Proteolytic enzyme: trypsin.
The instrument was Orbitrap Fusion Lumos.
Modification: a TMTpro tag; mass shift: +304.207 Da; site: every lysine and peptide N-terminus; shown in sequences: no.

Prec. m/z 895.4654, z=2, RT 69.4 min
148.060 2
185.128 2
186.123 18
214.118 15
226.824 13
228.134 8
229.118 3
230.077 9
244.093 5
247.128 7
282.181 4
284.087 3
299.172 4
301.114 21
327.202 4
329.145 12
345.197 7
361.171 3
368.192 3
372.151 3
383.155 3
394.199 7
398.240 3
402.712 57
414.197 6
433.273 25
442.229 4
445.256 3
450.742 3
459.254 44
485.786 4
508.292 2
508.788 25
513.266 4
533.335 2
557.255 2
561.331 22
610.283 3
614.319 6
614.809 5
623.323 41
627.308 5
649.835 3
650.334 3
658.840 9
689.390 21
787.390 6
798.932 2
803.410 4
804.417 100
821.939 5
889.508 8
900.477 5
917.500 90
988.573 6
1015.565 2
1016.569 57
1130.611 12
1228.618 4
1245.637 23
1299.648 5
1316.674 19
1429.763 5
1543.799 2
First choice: QQQDLVNDALNVE, probability 99%
PTMs: only the fixed ones
Calculated monoisotopic mass: 1788.9178 Da
Cleavages seen: 12 of 12
Annotation: [(804.417, "b4"), (917.500, "b5"), (1016.569, "b6"), (433.273, "b1"), (1245.637, "b8"), (561.331, "b2"), (301.114, "int NDA"), (689.390, "b3"), (1316.674, "b9"), (186.123, "int VN-CO"), (214.118, "int VN"), (1130.611, "b7"), (329.145, "int VND"), (230.077, "int ND"), (889.508, "a5"), (228.134, "int LN"), (247.128, "y2"), (414.197, "int NDAL"), (787.390, "b4-NH3"), (988.573, "a6"), (1299.648, "b9-NH3"), (1429.763, "b10"), (900.477, "b5-NH3"), (244.093, "int QD"), (1228.618, "b8-NH3"), (299.172, "int ALN"), (327.202, "int LVN"), (442.229, "int DLVN"), (229.118, "y2-H2O"), (361.171, "y3"), (398.240, "int ALNV"), (372.151, "int QQD"), (148.060, "y1"), (1543.799, "b11"), (185.128, "int AL"), (533.335, "a2")]